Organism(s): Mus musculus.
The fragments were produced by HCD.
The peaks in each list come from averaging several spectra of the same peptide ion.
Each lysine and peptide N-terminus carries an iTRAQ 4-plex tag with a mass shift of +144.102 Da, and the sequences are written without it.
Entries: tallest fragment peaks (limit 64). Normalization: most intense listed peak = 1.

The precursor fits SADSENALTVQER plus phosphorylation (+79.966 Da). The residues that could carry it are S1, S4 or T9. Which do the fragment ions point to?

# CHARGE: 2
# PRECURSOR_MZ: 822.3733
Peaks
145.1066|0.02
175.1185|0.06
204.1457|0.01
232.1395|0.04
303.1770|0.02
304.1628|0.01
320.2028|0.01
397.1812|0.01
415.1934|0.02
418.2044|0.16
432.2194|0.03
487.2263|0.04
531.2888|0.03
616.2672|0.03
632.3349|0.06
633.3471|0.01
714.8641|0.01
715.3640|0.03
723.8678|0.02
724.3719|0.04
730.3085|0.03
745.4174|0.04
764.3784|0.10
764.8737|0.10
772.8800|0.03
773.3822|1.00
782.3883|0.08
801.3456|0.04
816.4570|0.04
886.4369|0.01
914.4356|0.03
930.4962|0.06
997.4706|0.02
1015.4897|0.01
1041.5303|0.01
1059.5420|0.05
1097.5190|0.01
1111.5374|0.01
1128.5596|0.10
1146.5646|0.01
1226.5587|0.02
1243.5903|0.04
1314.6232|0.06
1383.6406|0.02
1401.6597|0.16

b1 at 232.1395, b2 at 303.1770 and b3 at 418.2044 can be matched with the modification on S4, but not with it on S1. y5 at 632.3349, y8 at 930.4962 and y9 at 1059.5420 will fit S4 but will not fit T9. The modification is placed on S4, which gives SADS(+79.97)ENALTVQER.

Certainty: 0.99
Annotation: {"175.1185": "y1", "304.1628": "y2", "432.2194": "y3", "531.2888": "y4", "632.3349": "y5", "745.4174": "y6", "816.4570": "y7", "930.4962": "y8", "1059.5420": "y9", "232.1395": "b1", "303.1770": "b2", "418.2044": "b3", "415.1934": "y3-NH3", "1041.5303": "y9-H2O", "1128.5596": "y10-H3PO4", "1243.5903": "y11-H3PO4", "1314.6232": "y12-H3PO4", "487.2263": "b4-H3PO4", "616.2672": "b5-H3PO4", "730.3085": "b6-H3PO4", "801.3456": "b7-H3PO4", "914.4356": "b8-H3PO4", "1015.4897": "b9-H3PO4", "204.1457": "a1", "773.3822": "p-H3PO4 2+", "145.1066": "cleaved tag", "633.3471": "y5 isotope"}